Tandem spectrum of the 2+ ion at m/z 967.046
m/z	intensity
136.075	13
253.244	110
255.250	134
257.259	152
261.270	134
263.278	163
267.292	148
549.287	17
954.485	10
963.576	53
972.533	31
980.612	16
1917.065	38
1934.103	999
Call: [TMTpro]-YQEEVPVYVAK[TMTpro] - toss-up, 60%
Observed mass: 1932.077 Da
Identified fragments: 136.075 -> immonium Y; 963.576 -> y6-NH3+; 980.612 -> y6+

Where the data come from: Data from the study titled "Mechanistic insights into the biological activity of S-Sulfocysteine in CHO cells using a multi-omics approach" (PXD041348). Taxonomy: Cricetulus griseus. Conditions of this sample: run type: fraction series; strain: CHO-K1 GS; material: cells; extract: tryptic peptides, high pH reversed-phase fraction; fraction: fraction 2. Digestion protease: trypsin. For these measurements the instrument was timsTOF Pro.